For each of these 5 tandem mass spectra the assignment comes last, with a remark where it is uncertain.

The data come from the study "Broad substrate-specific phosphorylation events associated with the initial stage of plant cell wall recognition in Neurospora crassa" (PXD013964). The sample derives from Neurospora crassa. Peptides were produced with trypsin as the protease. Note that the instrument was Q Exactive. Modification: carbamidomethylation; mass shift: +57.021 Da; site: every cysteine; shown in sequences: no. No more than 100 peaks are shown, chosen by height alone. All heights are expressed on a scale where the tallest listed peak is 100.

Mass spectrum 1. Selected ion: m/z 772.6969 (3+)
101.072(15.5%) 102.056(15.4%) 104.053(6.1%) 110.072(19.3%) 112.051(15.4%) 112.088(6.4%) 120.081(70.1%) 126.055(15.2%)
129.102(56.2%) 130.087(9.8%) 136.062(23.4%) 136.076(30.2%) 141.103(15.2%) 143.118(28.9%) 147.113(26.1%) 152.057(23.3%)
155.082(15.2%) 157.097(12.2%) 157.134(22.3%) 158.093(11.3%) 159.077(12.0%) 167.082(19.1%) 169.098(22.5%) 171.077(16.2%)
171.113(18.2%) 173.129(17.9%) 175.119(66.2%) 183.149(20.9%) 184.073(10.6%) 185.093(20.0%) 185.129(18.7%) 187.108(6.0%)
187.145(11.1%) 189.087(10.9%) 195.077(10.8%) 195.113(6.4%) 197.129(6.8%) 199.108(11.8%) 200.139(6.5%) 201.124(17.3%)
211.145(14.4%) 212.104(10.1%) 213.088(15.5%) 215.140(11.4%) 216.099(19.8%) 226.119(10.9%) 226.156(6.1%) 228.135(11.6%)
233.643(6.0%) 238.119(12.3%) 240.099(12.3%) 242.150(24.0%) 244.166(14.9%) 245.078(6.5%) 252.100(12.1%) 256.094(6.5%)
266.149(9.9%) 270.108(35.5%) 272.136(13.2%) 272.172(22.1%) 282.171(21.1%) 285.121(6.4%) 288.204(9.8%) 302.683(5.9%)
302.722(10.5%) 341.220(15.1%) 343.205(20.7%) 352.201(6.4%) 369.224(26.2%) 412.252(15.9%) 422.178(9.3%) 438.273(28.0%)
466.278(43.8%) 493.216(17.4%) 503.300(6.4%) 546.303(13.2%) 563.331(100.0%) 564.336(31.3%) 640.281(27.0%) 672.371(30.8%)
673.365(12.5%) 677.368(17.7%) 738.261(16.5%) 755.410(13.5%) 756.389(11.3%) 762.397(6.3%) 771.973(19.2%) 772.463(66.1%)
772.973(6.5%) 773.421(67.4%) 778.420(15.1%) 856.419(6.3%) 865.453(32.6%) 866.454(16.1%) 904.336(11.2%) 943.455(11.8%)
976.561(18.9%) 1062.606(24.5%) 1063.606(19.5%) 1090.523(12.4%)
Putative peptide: S[+79.9663]TNHAFPSISTNLSTNPPPPR selected as M+1
Conf.: likely
Other candidates: ST[+79.9663]NHAFPSISTNLSTNPPPPR selected as M+1 (long shot)
The fragments leave the site open.
Marked peaks, taking the likeliest candidate:
m/z 175.119: y1
m/z 272.172: y2
m/z 369.224: y3
m/z 466.278: y4
m/z 233.643: y4++
m/z 563.331: y5
m/z 282.171: y5++
m/z 677.368: y6
m/z 778.420: y7
m/z 865.453: y8
m/z 738.261: b6
m/z 158.093: y1-NH3
m/z 352.201: y3-NH3
m/z 546.303: y5-NH3
m/z 171.077: b2-H3PO4
m/z 285.121: b3-H3PO4
m/z 422.178: b4-H3PO4
m/z 493.216: b5-H3PO4
m/z 640.281: b6-H3PO4
m/z 904.336: b8-H2O
m/z 110.072: imm(H)
m/z 112.088: imm(R-NH3)
m/z 120.081: imm(F)
m/z 564.336: y5 isotope
m/z 866.454: y8 isotope

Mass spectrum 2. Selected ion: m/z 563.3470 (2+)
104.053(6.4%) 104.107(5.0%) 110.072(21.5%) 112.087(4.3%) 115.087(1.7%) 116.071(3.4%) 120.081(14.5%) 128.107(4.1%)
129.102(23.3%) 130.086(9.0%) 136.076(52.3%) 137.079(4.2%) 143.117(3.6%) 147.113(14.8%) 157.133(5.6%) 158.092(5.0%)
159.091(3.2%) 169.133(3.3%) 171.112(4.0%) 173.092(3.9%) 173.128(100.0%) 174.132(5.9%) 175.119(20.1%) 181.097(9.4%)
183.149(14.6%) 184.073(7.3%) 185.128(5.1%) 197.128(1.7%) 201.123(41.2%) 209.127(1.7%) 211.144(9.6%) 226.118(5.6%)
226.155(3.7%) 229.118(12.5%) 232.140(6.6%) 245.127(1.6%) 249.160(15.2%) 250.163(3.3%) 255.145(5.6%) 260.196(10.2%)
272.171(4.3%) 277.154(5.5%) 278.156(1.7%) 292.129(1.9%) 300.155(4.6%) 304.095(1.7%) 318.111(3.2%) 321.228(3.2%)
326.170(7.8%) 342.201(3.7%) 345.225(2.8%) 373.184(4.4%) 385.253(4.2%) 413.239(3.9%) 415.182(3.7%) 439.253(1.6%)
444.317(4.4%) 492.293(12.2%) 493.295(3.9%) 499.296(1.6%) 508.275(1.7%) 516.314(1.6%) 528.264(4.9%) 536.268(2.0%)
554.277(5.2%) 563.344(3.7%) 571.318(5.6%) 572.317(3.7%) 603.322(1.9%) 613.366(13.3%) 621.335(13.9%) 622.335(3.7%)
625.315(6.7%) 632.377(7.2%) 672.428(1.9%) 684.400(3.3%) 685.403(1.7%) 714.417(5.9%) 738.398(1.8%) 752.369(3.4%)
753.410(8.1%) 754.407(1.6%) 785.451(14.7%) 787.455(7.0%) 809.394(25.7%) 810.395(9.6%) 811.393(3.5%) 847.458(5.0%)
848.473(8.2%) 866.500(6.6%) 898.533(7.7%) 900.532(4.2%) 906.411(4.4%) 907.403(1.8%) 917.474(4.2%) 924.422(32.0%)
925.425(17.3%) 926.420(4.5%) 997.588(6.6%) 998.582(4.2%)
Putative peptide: KPLDLDAILK
Conf.: very likely
Calculated mass: 1124.6805 Da | Bonds covered: 8 of 9 | Termini: one end was not made by the enzyme | Stretches of unproven order: L5-D6
Marked peaks:
m/z 147.113: y1
m/z 260.196: y2
m/z 444.317: y4
m/z 672.428: y6
m/z 787.455: y7
m/z 900.532: y8
m/z 997.588: y9
m/z 499.296: y9++
m/z 226.155: b2
m/z 753.410: b7
m/z 866.500: b8
m/z 129.102: y1-H2O
m/z 130.086: y1-NH3
m/z 209.127: b2-NH3
m/z 321.228: b3-H2O
m/z 848.473: b8-H2O
m/z 563.344: parent++
m/z 754.407: b7 isotope

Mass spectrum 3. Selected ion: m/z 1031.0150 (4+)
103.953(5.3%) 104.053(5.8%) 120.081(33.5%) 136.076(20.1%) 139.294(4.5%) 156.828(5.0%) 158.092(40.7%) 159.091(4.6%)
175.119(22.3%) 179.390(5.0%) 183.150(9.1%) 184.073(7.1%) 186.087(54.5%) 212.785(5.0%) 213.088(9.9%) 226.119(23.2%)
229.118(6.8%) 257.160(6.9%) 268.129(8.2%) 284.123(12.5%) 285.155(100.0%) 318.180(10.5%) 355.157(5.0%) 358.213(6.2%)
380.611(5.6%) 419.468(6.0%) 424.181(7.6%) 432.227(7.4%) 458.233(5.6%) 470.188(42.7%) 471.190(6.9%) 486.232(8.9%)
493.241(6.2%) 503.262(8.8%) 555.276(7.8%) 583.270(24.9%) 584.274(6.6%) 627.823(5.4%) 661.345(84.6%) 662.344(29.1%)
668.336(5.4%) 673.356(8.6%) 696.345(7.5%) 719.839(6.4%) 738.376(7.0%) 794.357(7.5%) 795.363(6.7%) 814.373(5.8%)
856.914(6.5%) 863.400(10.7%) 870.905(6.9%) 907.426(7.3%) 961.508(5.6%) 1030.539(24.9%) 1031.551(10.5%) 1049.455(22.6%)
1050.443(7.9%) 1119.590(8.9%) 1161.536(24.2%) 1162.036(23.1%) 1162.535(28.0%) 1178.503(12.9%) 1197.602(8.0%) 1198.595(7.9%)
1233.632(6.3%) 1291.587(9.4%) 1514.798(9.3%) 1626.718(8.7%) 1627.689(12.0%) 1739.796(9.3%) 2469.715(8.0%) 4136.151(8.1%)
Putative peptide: NAVFAVASIYQHSPSLIPDAADLISTFLEGESDPTCKR selected as M+1
Conf.: very likely
Calculated mass: 4119.0259 Da | Bonds covered: 15 of 37 | Stretches of unproven order: N1-A2, V6-A7, S8-I17, P18-L23, S25-T26, G30-E31, S32-D33, P34-K37
Marked peaks:
m/z 175.119: y1
m/z 661.345: y5
m/z 863.400: y7
m/z 1049.455: y9
m/z 1178.503: y10
m/z 1291.587: y11
m/z 719.839: y12++
m/z 1626.718: y14
m/z 1739.796: y15
m/z 1161.536: y21++
m/z 186.087: b2
m/z 285.155: b3
m/z 432.227: b4
m/z 503.262: b5
m/z 673.356: b7
m/z 268.129: b3-NH3
m/z 486.232: b5-NH3
m/z 158.092: a2
m/z 257.160: a3
m/z 213.088: internal-PD
m/z 229.118: internal-DL
m/z 284.123: internal-PDA
m/z 318.180: internal-AVF
m/z 355.157: internal-PDAA
m/z 470.188: internal-PDAAD
m/z 583.270: internal-PDAADL
m/z 120.081: imm(F)
m/z 136.076: imm(Y)
m/z 471.190: internal-PDAAD isotope
m/z 584.274: internal-PDAADL isotope
m/z 662.344: y5 isotope
m/z 1162.036: y21++ isotope
m/z 1162.535: y21++ 2nd isotope

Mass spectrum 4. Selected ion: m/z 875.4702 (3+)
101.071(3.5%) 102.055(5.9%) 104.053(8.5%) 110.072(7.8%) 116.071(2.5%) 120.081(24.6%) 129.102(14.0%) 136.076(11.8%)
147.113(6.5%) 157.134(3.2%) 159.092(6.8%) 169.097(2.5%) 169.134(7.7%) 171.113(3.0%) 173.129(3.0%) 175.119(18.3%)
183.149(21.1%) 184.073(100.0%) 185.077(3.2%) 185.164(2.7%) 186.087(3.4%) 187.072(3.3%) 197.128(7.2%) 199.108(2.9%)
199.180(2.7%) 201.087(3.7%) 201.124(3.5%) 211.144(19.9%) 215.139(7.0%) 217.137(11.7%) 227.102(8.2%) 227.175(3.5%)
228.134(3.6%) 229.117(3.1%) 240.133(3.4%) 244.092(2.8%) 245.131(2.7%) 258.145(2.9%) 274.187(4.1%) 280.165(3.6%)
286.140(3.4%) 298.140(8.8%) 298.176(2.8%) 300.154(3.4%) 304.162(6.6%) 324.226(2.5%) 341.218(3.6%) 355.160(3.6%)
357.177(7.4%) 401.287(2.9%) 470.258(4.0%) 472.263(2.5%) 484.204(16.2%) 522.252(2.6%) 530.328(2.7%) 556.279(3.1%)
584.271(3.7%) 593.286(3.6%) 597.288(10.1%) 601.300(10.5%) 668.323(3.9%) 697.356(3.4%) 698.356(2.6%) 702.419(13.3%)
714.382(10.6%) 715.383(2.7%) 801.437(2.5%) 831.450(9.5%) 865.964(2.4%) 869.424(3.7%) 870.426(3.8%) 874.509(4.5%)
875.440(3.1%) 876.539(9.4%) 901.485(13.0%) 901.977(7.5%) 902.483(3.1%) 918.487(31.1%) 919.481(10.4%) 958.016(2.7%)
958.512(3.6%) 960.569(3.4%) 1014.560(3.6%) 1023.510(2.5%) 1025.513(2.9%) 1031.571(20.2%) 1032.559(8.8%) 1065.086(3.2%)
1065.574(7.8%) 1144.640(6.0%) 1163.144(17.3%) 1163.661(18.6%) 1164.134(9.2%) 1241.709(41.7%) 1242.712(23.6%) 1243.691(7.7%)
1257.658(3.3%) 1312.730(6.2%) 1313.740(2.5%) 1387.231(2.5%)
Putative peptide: MIENLLPEAGELAPLLSETAELLR selected as M+2
Conf.: near certain
Calculated mass: 2621.3986 Da | Bonds covered: 13 of 23 | Stretches of unproven order: M1-I2, E3-L5, P7-L12, T19-A20
Marked peaks:
m/z 175.119: y1
m/z 401.287: y3
m/z 530.328: y4
m/z 702.419: y6
m/z 831.450: y7
m/z 918.487: y8
m/z 1031.571: y9
m/z 1144.640: y10
m/z 1241.709: y11
m/z 1312.730: y12
m/z 245.131: b2
m/z 601.300: b5
m/z 714.382: b6
m/z 584.271: b5-NH3
m/z 697.356: b6-NH3
m/z 217.137: a2
m/z 298.140: internal-PEA
m/z 300.154: internal-GEL
m/z 324.226: internal-LLP
m/z 341.218: internal-NLL
m/z 355.160: internal-PEAG
m/z 357.177: internal-IEN
m/z 470.258: internal-IENL
m/z 484.204: internal-PEAGE
m/z 597.288: internal-PEAGEL
m/z 102.055: imm(E)
m/z 104.053: imm(M)
m/z 698.356: b6-NH3 isotope
m/z 715.383: b6 isotope
m/z 1242.712: y11 isotope
m/z 1313.740: y12 isotope

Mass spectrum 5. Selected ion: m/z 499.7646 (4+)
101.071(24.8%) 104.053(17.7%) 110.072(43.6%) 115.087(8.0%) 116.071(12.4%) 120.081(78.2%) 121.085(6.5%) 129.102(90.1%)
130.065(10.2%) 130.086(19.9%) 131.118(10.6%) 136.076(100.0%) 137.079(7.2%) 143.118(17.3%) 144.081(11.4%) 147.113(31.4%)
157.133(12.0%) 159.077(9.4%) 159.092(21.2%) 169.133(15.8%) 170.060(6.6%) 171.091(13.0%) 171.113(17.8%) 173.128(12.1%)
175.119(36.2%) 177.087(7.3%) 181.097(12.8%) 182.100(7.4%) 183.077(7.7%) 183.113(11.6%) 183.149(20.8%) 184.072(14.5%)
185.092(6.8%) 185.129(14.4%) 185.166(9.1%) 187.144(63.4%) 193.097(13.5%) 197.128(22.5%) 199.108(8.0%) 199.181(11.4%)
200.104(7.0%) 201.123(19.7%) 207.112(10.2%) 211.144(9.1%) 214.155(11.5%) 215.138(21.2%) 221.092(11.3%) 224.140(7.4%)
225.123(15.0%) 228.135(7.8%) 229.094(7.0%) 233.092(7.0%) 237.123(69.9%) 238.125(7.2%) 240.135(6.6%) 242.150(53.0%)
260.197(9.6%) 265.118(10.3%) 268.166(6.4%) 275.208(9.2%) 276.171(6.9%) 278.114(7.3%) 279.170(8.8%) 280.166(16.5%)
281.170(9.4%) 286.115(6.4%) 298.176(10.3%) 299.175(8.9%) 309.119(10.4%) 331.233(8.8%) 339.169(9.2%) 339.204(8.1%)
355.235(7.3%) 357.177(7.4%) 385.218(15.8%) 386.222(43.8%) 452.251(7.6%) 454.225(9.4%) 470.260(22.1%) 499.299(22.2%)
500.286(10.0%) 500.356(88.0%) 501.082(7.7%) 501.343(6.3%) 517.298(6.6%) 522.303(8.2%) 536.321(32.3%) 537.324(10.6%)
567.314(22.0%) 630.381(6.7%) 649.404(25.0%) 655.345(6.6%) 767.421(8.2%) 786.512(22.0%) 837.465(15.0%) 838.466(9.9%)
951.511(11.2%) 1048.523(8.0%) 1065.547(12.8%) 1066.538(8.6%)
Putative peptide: IQLDPVTYNNGMIGGFKK selected as M+1
Conf.: near certain
Calculated mass: 1994.0295 Da | Bonds covered: 12 of 17 | Stretches of unproven order: I1-Q2, V6-T7, G11-M12, G14-F16
Marked peaks:
m/z 147.113: y1
m/z 275.208: y2
m/z 536.321: y5
m/z 649.404: y6
m/z 837.465: y8
m/z 951.511: y9
m/z 1065.547: y10
m/z 242.150: b2
m/z 355.235: b3
m/z 470.260: b4
m/z 567.314: b5
m/z 767.421: b7
m/z 129.102: y1-H2O
m/z 130.086: y1-NH3
m/z 1048.523: y10-NH3
m/z 224.140: b2-H2O
m/z 225.123: b2-NH3
m/z 452.251: b4-H2O
m/z 214.155: a2
m/z 228.135: internal-IGG
m/z 280.166: internal-PVT-H2O
m/z 286.115: internal-NNG
m/z 298.176: internal-PVT
m/z 357.177: internal-QLD
m/z 101.071: imm(Q)
m/z 104.053: imm(M)
m/z 120.081: imm(F)
m/z 136.076: imm(Y)
m/z 121.085: imm(F) isotope
m/z 137.079: imm(Y) isotope
m/z 537.324: y5 isotope
m/z 838.466: y8 isotope